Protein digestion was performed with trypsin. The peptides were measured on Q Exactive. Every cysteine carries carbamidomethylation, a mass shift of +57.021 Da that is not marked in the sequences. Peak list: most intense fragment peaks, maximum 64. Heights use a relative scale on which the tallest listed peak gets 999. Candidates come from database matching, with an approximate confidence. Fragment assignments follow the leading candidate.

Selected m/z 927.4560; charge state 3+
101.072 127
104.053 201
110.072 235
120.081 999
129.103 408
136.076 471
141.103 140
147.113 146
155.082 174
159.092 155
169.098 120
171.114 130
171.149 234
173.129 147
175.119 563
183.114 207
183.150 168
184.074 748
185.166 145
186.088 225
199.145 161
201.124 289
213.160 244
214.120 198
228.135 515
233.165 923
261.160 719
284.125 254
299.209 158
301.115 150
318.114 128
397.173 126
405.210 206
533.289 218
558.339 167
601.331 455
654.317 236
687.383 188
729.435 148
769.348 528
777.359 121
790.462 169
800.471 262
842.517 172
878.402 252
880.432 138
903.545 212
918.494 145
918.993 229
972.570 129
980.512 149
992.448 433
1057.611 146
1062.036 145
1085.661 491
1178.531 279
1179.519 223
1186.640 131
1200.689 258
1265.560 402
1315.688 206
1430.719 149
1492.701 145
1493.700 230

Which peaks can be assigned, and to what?
- y(1) +R, 175.119
- y(5), 558.339
- y(6) +E, 687.383
- y(7) +L, 800.471
- y(9) +EK, 1057.611
- y(10) +E, 1186.640
- y(11) +E, 1315.688
- y(12) +D, 1430.719
- y(15)(2+) +SLE, 880.432
- y(17)(2+) +SL, 980.512
- y(18)(2+) +Y, 1062.036
- b(2) +IN, 228.135
- b(4)-NH3, 397.173
- internal NAD, 301.115
- internal ADM, 318.114
- imm. M, 104.053
- imm. Y, 136.076

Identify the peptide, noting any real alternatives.
INADMLYSLSLEDEEEKLENGLVR (prob. 0.99)

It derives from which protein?
DNA-directed RNA polymerase III RPC4 (NCU01245, Q1K6K5), residues 166 to 189.